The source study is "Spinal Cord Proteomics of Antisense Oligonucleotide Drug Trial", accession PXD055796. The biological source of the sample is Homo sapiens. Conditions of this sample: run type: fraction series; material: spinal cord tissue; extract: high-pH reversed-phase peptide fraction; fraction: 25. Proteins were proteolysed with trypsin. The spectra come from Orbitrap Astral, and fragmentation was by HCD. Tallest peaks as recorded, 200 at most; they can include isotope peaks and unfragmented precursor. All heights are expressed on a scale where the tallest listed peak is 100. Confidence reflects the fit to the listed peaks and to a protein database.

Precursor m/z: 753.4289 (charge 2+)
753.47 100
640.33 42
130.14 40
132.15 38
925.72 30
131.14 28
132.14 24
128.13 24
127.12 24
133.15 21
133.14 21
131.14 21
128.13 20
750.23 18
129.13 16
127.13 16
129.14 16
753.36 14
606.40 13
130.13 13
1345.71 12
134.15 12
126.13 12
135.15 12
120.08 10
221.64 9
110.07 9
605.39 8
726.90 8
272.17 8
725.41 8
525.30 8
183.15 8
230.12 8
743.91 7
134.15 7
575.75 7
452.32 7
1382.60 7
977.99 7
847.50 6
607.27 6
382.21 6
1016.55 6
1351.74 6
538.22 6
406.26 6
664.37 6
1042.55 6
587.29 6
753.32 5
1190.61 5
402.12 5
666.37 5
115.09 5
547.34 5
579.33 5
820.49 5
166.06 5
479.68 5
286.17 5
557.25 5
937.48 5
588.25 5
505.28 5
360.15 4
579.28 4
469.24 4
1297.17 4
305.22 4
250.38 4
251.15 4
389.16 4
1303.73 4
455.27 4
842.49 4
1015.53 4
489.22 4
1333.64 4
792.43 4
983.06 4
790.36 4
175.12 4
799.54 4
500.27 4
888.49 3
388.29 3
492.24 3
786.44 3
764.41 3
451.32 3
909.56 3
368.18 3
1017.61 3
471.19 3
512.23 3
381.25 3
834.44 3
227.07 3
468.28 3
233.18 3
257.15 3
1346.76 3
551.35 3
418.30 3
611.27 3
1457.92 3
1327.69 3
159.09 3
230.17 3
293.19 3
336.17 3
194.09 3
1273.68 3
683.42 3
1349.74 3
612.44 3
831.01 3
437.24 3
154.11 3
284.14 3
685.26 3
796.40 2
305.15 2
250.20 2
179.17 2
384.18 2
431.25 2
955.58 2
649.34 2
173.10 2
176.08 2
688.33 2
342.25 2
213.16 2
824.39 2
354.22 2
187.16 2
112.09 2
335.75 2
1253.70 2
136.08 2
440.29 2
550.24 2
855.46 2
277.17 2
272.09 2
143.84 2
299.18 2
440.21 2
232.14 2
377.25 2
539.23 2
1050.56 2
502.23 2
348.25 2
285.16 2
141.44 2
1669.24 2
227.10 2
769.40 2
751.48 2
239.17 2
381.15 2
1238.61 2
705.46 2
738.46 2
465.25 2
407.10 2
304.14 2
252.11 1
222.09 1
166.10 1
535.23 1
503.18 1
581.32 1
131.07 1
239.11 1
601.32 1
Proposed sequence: [+304.2071]-LMDC[+57.0215]ILALPR (prob. 90%)
Elemental formula: C60[13C]7H117N15[15N]2O17S2 | Calculated mass: 1504.8430 Da | Precursor mass error: +0.1 ppm | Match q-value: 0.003 | Protein match: Spatacsin (SPG11, Q96JI7) | Protein positions: 2321-2330 | Measured neutral mass: 1504.843 Da
What each peak is:
  112.09 Imm-R-NH3
  126.13 tag reporter
  127.12 tag reporter
  127.13 tag reporter
  128.13 tag reporter
  128.13 tag reporter
  129.13 tag reporter
  129.14 tag reporter
  130.13 tag reporter
  130.14 tag reporter
  131.14 tag reporter
  131.14 tag reporter
  132.14 tag reporter
  132.15 tag reporter
  133.14 tag reporter
  133.15 tag reporter
  134.15 tag reporter
  134.15 tag reporter
  135.15 tag reporter
  175.12 y1
  272.17 y2
  418.30 b1
  664.37 b3
  796.40 a4
  824.39 b4
  842.49 y7
  937.48 b5
  1050.56 b6